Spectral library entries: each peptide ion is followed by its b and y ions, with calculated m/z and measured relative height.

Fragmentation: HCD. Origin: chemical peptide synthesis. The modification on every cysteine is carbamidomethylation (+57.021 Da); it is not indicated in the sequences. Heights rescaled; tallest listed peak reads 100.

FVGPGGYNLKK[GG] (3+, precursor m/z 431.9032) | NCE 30
247.144 43 b2
261.156 34 y1
304.166 11 b3
389.251 39 y2
418.735 8 y6^2+
447.246 2 y7^2+
495.772 100 y8^2+
502.335 22 y3
524.283 28 y9^2+
616.378 25 y4
678.325 2 b7
779.441 36 y5
836.462 39 y6
893.484 60 y7
990.537 5 y8

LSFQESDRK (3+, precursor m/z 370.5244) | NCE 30
147.113 8 y1
152.111 4 y2^2+
201.123 11 b2
253.140 3 y4^2+
303.214 29 y2
381.691 19 y6^2+
418.241 9 y3
455.225 24 y7^2+
498.741 36 y8^2+
505.273 43 y4
634.315 100 y5
762.374 85 y6

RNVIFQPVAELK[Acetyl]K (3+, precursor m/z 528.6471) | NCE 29
147.113 2 y1
242.156 8 b4^2+
271.151 1 b2
315.690 10 b5^2+
317.218 12 y2
370.220 18 b3
379.719 8 b6^2+
413.755 34 y7^2+
428.245 3 b7^2+
430.302 10 y3
483.304 78 b4
551.319 1 y9^2+
559.345 10 y4
607.861 3 y10^2+
630.382 100 y5
729.451 12 y6
758.431 56 b6
826.503 74 y7
954.562 1 y8

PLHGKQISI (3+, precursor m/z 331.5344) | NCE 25
110.071 26 immonium H
132.102 100 y1
174.605 12 b3^2+
211.144 24 b2
219.134 48 y2
267.163 16 b5^2+
331.193 48 b6^2+
348.203 19 b3
387.735 33 b7^2+
431.251 27 b8^2+
533.319 17 b5
661.378 21 b6